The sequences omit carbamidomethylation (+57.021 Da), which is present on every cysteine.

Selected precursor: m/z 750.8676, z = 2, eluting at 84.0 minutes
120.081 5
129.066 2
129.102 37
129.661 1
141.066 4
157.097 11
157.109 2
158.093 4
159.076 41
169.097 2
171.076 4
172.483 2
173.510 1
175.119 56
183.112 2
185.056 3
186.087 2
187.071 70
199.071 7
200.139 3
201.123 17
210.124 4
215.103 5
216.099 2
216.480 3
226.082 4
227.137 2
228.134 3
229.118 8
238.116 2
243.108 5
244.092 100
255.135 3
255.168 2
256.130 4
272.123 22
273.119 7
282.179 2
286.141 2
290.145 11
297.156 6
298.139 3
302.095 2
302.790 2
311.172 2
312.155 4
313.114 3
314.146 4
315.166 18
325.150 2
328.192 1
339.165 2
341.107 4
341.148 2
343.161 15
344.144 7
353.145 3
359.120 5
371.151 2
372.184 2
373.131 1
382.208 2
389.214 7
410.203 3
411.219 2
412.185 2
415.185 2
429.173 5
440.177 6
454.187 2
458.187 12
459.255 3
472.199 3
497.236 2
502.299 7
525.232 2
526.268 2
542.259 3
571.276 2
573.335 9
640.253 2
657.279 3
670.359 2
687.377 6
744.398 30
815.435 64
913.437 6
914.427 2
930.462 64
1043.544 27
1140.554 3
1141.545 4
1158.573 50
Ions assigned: y1 +R 175.119 | y2 +D 290.145 | y3 +V 389.214 | y4 +L 502.299 | y5 +A 573.335 | y6 +N 687.377 | y7 +G 744.398 | y8 +A 815.435 | y9 +D 930.462 | y10 +I 1043.544 | y11 +D 1158.573 | b2 +DA 187.071 | b3 +G 244.092 | b4 +V 343.161 | b5 +D 458.187 | b6 +I 571.276 | y1-H2O 157.109 | y1-NH3 158.093 | y2-NH3 273.119 | y3-NH3 372.184 | y9-NH3 913.437 | y11-H2O 1140.554 | y11-NH3 1141.545 | b3-H2O 226.082 | b4-H2O 325.150 | b5-H2O 440.177 | a2 159.076 | a3 216.099 | a4 315.166 | internal-AG 129.066 | internal-GV-CO 129.102 | internal-GV 157.097 | internal-NA 186.087 | internal-DI-CO 201.123 | internal-VD 215.103 | internal-AGV 228.134 | internal-DI 229.118 | internal-AGN 243.108 | internal-GVD 272.123 | internal-AGNA 314.146 | internal-DID 344.144 | internal-DIDA 415.185
Top candidate: DAGVDIDAGNALVDR (confidence 0.99)
Mods: none
Calculated monoisotopic mass: 1499.7216 Da
Precursor error: -0.6 ppm
Bond coverage: 13 of 14
From protein: Phosphoribosylformylglycinamidine cyclo-ligase (purM, B4EY89)
Measured neutral mass: 1499.721 Da
Residues whose order the peaks leave open: D1-A2

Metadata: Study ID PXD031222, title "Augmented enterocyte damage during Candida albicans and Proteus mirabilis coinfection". Species in the dataset: Candida albicans and Proteus mirabilis HI4320. Sample details: strain: HI4320; medium: KBM cell culture medium; treatment: none (unconditioned medium); time: 5 h. The sample was digested using trypsin. Acquisition instrument: Q Exactive HF.